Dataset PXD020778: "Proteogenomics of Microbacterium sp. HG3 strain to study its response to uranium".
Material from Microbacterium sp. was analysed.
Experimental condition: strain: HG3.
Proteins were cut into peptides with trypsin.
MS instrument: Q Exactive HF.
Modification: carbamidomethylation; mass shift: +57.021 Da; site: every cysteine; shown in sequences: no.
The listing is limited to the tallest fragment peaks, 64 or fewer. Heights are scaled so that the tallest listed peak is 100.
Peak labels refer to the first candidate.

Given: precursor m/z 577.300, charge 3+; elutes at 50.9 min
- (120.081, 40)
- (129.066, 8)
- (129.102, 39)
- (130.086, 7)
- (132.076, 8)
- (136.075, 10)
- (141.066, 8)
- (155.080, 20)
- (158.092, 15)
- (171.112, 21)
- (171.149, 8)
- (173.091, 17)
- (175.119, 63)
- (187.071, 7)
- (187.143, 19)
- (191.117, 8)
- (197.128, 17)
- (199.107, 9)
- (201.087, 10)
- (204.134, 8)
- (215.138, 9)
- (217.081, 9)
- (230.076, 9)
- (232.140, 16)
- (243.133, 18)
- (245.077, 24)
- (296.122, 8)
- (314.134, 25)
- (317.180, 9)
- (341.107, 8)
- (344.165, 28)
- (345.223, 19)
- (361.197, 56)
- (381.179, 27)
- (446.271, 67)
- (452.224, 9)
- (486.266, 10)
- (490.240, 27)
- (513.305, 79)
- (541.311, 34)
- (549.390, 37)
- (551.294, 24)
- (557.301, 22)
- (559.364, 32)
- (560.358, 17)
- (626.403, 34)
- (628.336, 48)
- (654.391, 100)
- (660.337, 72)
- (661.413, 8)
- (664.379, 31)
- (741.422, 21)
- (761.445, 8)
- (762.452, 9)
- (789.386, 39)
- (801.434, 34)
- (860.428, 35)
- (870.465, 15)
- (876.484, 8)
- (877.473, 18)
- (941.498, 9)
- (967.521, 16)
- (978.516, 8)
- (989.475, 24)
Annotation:
y(1)+: 175.119
y(2)+: 361.197
y(3)+: 490.240
y(5)+: 660.337
y(6)+: 789.386
y(7)+: 860.428
y(8)+: 989.475
b(5)+: 486.266
b(6)+: 557.301
b(7)+: 628.336
b(8)+: 741.422
b(9)+: 870.465
b(10)+: 941.498
y(1)-NH3+: 158.092
y(2)-NH3+: 344.165
Best candidate: KTGAQAAIEAEGLEWR
Confidence: 99%
Competing matches: none close
Modified residues: none
Molecular formula: C75H120N22O25
Calculated monoisotopic mass: 1728.8795 Da
Explained intensity: 32%
Protein: Orotate phosphoribosyltransferase (pyrE, A0A4Y4BE23)